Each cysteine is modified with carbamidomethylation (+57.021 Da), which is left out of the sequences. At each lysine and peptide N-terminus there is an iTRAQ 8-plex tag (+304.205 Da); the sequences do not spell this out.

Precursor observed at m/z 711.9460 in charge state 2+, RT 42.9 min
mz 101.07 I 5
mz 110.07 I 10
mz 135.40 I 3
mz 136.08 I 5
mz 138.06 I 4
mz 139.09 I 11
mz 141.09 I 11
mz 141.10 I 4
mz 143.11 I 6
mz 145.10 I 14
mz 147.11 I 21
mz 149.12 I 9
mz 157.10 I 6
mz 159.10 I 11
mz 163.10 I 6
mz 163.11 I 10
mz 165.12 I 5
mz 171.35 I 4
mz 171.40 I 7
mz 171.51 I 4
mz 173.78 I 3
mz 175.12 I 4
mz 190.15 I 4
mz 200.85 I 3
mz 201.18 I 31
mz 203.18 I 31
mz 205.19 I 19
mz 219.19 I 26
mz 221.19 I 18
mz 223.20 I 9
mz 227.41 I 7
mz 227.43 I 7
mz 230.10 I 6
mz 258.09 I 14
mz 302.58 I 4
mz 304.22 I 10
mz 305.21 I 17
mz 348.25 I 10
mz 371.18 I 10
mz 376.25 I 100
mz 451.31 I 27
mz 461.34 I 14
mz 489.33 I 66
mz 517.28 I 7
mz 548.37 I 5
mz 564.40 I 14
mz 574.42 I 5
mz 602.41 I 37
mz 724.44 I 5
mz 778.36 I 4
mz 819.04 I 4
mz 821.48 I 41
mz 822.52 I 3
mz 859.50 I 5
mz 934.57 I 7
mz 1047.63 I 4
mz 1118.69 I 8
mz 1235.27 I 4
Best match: AIIPCIK (0.50); alternatively AILPCIK (0.50)
These differ only by I and L, which have the same mass.
Assigned peaks, taking the likeliest candidate: 305.21 [tag ion], 348.25 [a1], 376.25 [b1], 451.31 [y1], 461.34 [a2], 489.33 [b2], 564.40 [y2], 574.42 [a3], 602.41 [b3], 724.44 [y3], 821.48 [y4], 859.50 [b5], 934.57 [y5], 1047.63 [y6]

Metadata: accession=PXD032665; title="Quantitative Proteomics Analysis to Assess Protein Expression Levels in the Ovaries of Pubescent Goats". In terms of species, the sample is from Capra hircus. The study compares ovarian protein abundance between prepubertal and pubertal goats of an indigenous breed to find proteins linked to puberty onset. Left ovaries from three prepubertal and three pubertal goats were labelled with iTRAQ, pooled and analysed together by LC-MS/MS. Conditions of this sample: strain: Anhui white goat; material: ovary; itraq mix: prepubertal and pubertal ovaries. Digested with trypsin. Source instrument: Q Exactive HF.